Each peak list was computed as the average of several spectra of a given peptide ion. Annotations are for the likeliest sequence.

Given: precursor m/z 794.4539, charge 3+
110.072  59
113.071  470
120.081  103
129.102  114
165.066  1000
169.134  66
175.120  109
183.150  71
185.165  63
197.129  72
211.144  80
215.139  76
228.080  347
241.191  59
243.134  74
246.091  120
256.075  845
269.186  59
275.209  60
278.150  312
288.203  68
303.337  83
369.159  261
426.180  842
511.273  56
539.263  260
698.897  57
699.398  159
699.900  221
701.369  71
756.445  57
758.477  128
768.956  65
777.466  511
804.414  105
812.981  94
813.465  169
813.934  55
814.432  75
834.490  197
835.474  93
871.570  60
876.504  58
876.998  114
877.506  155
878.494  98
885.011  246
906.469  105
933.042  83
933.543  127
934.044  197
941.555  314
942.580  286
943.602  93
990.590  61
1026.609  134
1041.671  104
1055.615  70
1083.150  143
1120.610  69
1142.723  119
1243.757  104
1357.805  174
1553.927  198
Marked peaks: 129.10 = y1-18; 275.21 = y2; 369.16 = b4-18; 758.48 = y7; 768.96 = y15-17^2; 777.47 = y15^2; 834.49 = y16^2; 876.50 = y17-17^2; 877.00 = y17-17^2 iso1; 877.51 = y17-17^2 iso2; 885.01 = y17^2; 933.04 = y18-17^2; 933.54 = y18-17^2 iso1; 934.04 = y18-17^2 iso2; 941.56 = y18^2; 1026.61 = y20^2; 1041.67 = y10; 1083.15 = y21^2; 1142.72 = y11; 1243.76 = y12; 1357.81 = y13; 1553.93 = y15
Plausible peptides:
  AC(+42.01)IGIITNPVNTTVAIAAEVLKK - very strong, 99%
Modifications: acetylation on C2
Calculated monoisotopic mass: 2380.3400 Da
Backbone bonds with an ion: 12 of 22
Order taken from the database: A1-C2, G4-I5, P9-V10, V14-I16, A17-L21

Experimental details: Source organism: Escherichia coli. Ion dissociation was performed by HCD.